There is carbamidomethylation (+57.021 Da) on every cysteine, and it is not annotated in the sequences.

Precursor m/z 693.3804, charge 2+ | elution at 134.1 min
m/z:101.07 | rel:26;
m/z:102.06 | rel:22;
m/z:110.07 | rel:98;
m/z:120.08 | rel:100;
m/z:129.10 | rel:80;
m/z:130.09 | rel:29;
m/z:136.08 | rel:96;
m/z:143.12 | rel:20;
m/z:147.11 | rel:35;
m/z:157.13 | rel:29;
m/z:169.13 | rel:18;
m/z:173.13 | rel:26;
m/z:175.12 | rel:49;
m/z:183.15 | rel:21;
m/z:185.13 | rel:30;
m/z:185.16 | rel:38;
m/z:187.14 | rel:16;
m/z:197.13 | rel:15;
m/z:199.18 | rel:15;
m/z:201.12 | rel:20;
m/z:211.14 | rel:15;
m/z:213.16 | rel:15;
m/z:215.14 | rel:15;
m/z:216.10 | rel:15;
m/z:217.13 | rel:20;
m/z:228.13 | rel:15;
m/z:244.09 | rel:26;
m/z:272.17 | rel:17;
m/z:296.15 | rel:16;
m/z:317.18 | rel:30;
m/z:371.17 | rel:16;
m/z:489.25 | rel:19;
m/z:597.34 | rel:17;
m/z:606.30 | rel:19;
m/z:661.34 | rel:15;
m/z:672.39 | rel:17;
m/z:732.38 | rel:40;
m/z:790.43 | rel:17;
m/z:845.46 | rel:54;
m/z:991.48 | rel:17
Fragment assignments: y1 175.12; y2 272.17; y5 661.34; y6 732.38; y7 845.46; b2 185.13; a2 157.13; imm(Q) 101.07; imm(E) 102.06; imm(F) 120.08
Hits:
  ALNEILANFQPR - secure
Formula: C62H100N18O18
Bonds covered: 6 of 11
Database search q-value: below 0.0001
Protein: Putative zinc finger protein (G4VMH7)
Precursor neutral mass: 1384.746 Da

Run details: This sample is of Schistosoma mansoni origin. The digestion used trypsin.